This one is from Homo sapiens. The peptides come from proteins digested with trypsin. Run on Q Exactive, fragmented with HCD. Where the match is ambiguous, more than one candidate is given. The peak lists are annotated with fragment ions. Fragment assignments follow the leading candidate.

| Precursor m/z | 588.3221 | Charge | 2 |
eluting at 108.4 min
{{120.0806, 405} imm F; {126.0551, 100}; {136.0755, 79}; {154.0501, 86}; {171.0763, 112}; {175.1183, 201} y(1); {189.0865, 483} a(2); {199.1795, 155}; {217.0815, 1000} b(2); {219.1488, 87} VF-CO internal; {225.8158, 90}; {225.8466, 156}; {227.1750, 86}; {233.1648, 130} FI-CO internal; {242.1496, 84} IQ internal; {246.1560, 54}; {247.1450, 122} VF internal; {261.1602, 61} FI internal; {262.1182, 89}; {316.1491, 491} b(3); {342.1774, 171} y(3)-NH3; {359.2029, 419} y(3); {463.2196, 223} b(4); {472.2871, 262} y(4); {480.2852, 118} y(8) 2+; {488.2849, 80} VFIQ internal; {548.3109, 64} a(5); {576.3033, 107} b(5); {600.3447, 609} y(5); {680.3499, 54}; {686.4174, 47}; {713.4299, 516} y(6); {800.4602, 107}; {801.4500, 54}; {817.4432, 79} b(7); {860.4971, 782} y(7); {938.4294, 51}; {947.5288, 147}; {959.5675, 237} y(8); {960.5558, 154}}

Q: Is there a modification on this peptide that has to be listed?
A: None to report.

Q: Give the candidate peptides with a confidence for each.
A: SEVFIQLPSR (confidence 99%)

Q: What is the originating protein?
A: SWI/SNF-related matrix-associated actin-dependent regulator of chromatin subfamily A member 2 (SMARCA2, P51531), residues 1424 to 1433; number of other genes with the same peptide: 1.

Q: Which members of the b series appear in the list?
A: b2, b3, b4, b5 and b7.